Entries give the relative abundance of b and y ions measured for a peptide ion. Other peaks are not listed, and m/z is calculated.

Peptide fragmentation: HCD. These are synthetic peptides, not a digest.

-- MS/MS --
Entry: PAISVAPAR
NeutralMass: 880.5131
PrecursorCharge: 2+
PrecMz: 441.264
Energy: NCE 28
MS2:
	169.097 <91.1> b2
	175.119 <34.7> y1
	282.181 <28.3> b3
	343.209 <15.1> y3
	414.246 <34.0> y4
	513.314 <26.3> y5
	600.346 <100.0> y6
	713.430 <70.5> y7
	784.468 <36.1> y8

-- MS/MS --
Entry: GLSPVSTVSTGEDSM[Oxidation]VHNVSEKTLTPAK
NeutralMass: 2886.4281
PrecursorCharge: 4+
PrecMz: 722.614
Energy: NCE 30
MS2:
	147.113 <12.9> y1
	171.113 <42.9> b2
	258.145 <26.4> b3
	315.203 <35.3> y3
	416.250 <13.5> y4
	529.334 <3.9> y5
	553.291 <18.7> y15+++
	591.633 <4.9> y16+++
	594.335 <3.7> y11++
	630.382 <5.2> y6
	634.647 <3.3> y17+++
	642.346 <4.5> b7
	653.654 <10.8> y18+++
	662.865 <20.1> y12++
	687.337 <18.8> y19+++
	712.399 <6.1> y13++
	716.348 <30.0> y20+++
	749.370 <14.4> y21+++
	783.053 <5.5> y22+++
	812.064 <25.7> y23+++
	829.433 <25.7> y15++
	845.087 <4.4> y24+++
	877.437 <22.0> y25+++
	886.946 <32.8> y16++
	906.448 <14.5> y26+++
	951.467 <14.7> y17++
	974.552 <10.7> y9
	979.978 <64.7> y18++
	1030.502 <38.3> y19++
	1065.486 <5.1> b21++
	1074.018 <100.0> y20++
	1123.552 <21.6> y21++
	1187.663 <5.1> y11
	1217.592 <25.1> y23++

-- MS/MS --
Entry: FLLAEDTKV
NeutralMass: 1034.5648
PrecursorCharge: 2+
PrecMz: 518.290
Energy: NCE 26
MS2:
	118.086 <1.5> y1
	246.181 <3.9> y2
	261.160 <53.1> b2
	347.229 <8.8> y3
	374.244 <8.2> b3
	388.213 <4.7> y7++
	444.755 <1.7> y8++
	445.281 <1.9> b4
	459.750 <0.4> b8++
	462.256 <5.1> y4
	574.324 <0.8> b5
	591.298 <12.6> y5
	662.336 <39.6> y6
	689.350 <1.1> b6
	775.420 <100.0> y7
	790.398 <1.4> b7
	888.504 <10.6> y8
	918.493 <0.8> b8

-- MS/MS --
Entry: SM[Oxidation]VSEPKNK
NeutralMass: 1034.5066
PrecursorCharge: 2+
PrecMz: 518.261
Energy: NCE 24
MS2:
	147.113 <18.0> y1
	235.075 <81.0> b2
	261.156 <10.8> y2
	334.143 <39.8> b3
	401.227 <8.6> y7++
	421.175 <3.8> b4
	474.745 <16.9> y8++
	550.218 <12.3> b5
	615.346 <11.8> y5
	702.378 <80.2> y6
	801.446 <100.0> y7
	889.408 <10.8> b8

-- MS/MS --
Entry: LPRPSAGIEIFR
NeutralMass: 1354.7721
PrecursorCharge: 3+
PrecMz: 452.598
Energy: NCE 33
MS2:
	175.119 <21.9> y1
	211.144 <2.7> b2
	218.139 <1.1> y3++
	276.169 <1.1> b5++
	311.687 <1.8> b6++
	322.187 <19.0> y2
	339.203 <0.5> y5++
	340.198 <6.1> b7++
	367.245 <3.7> b3
	396.740 <0.9> b8++
	435.271 <36.8> y3
	461.261 <1.0> b9++
	495.274 <1.2> y9++
	551.330 <6.5> b5
	564.314 <75.5> y4
	573.325 <8.5> y10++
	621.851 <100.0> y11++
	677.398 <5.5> y5
	679.389 <78.8> b7
	734.420 <8.5> y6
	792.473 <9.3> b8
	805.457 <1.5> y7
	892.489 <1.4> y8
	921.515 <5.6> b9
	989.541 <12.2> y9

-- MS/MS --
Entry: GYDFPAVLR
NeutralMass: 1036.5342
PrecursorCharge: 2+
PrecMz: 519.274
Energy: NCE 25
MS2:
	175.119 <3.4> y1
	221.092 <20.9> b2
	278.184 <9.0> y5++
	288.203 <4.2> y2
	336.119 <52.7> b3
	351.719 <6.9> y6++
	387.271 <1.3> y3
	409.232 <0.2> y7++
	458.309 <5.5> y4
	483.187 <4.2> b4
	490.764 <0.6> y8++
	555.361 <100.0> y5
	580.240 <0.8> b5
	651.277 <0.3> b6
	702.430 <22.3> y6
	750.346 <0.4> b7
	817.457 <45.0> y7

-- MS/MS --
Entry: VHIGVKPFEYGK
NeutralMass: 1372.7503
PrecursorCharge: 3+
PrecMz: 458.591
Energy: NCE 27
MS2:
	147.113 <5.1> y1
	204.134 <6.5> y2
	237.135 <72.8> b2
	317.705 <0.6> b6++
	350.219 <18.2> b3
	366.232 <2.4> b7++
	367.198 <12.1> y3
	370.684 <42.9> y6++
	407.240 <12.1> b4
	434.732 <9.3> y7++
	439.766 <0.7> b8++
	484.266 <2.2> y8++
	496.240 <6.2> y4
	504.287 <2.1> b9++
	506.309 <14.7> b5
	512.777 <39.3> y9++
	569.319 <100.0> y10++
	585.819 <0.8> b10++
	614.330 <1.6> b11++
	634.404 <2.8> b6
	637.848 <11.5> y11++
	643.309 <10.1> y5
	740.361 <42.9> y6
	868.456 <4.6> y7
	967.525 <0.7> y8
	1007.567 <0.6> b9
	1024.546 <3.2> y9

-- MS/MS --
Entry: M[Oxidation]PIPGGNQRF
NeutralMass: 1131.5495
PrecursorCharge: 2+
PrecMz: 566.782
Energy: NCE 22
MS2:
	166.086 <0.6> y1
	245.095 <21.1> b2
	322.187 <0.5> y2
	358.180 <69.6> b3
	388.196 <10.8> y7++
	444.738 <17.2> y8++
	450.246 <0.3> y3
	455.232 <0.8> b4
	484.243 <1.8> b9++
	493.264 <2.5> y9++
	512.254 <11.2> b5
	564.289 <0.3> y4
	621.310 <0.8> y5
	678.332 <2.2> y6
	775.385 <100.0> y7
	888.469 <4.5> y8
	985.521 <1.9> y9